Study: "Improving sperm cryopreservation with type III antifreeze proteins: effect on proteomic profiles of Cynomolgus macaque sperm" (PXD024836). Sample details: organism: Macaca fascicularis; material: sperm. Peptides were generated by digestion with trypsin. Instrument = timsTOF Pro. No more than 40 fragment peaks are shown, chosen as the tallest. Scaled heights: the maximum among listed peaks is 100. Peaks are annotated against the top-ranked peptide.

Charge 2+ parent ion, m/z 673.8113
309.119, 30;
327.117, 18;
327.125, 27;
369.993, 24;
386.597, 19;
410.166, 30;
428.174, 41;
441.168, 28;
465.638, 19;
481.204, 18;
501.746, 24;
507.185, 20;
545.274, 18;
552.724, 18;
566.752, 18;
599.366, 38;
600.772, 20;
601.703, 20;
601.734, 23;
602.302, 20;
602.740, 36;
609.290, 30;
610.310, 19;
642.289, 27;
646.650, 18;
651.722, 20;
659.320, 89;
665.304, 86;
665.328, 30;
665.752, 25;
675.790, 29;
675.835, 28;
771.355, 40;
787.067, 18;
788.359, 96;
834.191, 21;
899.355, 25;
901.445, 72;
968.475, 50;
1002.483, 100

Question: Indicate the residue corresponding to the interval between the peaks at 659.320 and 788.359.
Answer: Measured gap 129.039 versus residue mass 129.043: a match to glutamate (E).

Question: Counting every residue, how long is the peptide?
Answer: Residues: 11.

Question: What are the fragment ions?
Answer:
ion	m/z
y4	545.274
y5 +N	659.320
y6 +E	788.359
y7 +L	901.445
y8 +T	1002.483
y8++	501.746
y10++ +SQ	609.290
y5-NH3	642.289
y10-NH3++	600.772
b3-H2O	327.125
b4-H2O	428.174
b8-NH3	899.355
prec-NH3++	665.304

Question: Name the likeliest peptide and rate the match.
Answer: ESQTLENNFHK [confident]

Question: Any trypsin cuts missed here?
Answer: Missed cleavages: none.

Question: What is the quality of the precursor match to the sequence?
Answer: theoretical_mz=673.8204; error=-13.5 ppm.

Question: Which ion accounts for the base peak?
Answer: m/z 1002.483 is assigned as y8, that is, the last 8 residues (TLENNFHK), charge 1+.